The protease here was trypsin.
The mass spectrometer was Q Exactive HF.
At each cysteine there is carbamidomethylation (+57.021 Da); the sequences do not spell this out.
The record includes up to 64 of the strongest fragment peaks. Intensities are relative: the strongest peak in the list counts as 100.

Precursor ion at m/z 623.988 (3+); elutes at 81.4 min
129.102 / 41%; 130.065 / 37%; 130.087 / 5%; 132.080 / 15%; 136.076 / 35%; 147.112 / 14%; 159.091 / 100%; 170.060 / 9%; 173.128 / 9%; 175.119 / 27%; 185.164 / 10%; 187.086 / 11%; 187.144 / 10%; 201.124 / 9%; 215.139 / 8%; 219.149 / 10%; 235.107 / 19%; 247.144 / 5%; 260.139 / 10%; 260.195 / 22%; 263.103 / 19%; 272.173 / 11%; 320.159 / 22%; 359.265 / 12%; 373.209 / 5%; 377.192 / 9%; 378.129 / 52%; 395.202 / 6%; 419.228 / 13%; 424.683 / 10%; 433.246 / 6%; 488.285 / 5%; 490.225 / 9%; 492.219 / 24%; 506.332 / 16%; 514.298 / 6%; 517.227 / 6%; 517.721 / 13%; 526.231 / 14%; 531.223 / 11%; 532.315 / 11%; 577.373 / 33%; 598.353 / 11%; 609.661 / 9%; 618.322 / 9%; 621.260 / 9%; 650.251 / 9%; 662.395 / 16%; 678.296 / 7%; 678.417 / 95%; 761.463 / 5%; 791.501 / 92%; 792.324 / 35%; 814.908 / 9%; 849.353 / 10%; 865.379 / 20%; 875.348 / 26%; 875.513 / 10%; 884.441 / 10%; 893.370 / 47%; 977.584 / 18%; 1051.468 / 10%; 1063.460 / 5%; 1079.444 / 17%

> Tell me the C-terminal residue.
K, that is, lysine.

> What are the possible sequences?
YGRN(+0.98)Q(+0.98)GNTWLTAFVLK
Chance of being right: 90%
Alternatives: YGRN(+0.98)QGN(+0.98)TWLTAFVLK 10%
Same sequence; the site is what is uncertain.

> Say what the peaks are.
129.102 y1-H2O
130.087 y1-NH3
136.076 imm. Y
147.112 y1
159.091 imm. W
187.144 LT-CO internal
215.139 LT internal
219.149 FV-CO internal
247.144 FV internal
260.195 y2
320.159 TAF internal
359.265 y3
377.192 b3
419.228 TAFV internal
433.246 LTAF internal
492.219 b4
506.332 y4
531.223 b9-H2O(2+)
577.373 y5
621.260 b5
678.417 y6
791.501 y7
792.324 b7
865.379 a8
893.370 b8
977.584 y8
1079.444 b9

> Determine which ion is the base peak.
The peak at m/z 159.091 is the ion imm. W, which here means the immonium ion of tryptophan.

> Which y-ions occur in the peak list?
y1, y2, y3, y4, y5, y6, y7 and y8.